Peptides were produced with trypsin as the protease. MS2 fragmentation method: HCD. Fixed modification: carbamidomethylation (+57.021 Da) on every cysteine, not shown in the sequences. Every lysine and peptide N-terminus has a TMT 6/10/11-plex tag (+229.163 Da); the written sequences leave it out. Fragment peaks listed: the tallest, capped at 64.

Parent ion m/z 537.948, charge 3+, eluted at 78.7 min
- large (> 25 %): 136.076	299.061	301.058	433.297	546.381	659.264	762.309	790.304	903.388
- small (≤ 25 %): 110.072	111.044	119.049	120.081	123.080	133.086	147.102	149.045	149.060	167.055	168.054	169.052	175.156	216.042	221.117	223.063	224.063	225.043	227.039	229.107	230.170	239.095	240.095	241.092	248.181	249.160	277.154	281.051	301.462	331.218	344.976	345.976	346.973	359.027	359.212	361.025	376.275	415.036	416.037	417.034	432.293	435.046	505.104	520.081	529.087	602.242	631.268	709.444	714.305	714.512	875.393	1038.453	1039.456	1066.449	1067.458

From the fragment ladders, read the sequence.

The precursor appears at m/z 537.948 with charge 3+; its neutral mass is 1610.822 Da.

y ions read from the C-terminal end; the starting point is water plus a proton (19.018):
y1 376.275: +357.257 = K(+229.16)
y2 433.297: +57.022 = G
y3 546.381: +113.084 = L/I
y4 709.444: +163.063 = Y
Final y -> MH+: 902.39 = unidentified residues

b series | from N-terminus | start H+ (1.007):
b1 359.212: +358.205 = E with the terminal +229.16
b2 602.242: +243.030 = Y(+79.97)
b3 659.264: +57.022 = G
b4 790.304: +131.040 = M
b5 903.388: +113.084 = L/I
b6 1066.449: +163.061 = Y
Delta mass, final b ion to full peptide (MH+ minus water): 527.37 = unidentified residues

Peptide: EY[+79.9663]GMIYLGK | calculated mass: 1610.819 Da. The masses do not tell L from I, so that choice is not read from the ladders.

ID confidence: confident
Labelled peaks:
136.076 Y immonium
216.042 Y(ph) immonium
230.170 intact tag
249.160 internal IY-CO
277.154 internal IY
301.058 internal Y[+79.9663]G
331.218 a1
359.212 b1
376.275 y1
433.297 y2
546.381 y3
602.242 b2
631.268 a3
659.264 b3
709.444 y4
762.309 a4
790.304 b4
875.393 a5
903.388 b5
1038.453 a6
1039.456 a6 isotope
1066.449 b6
1067.458 b6 isotope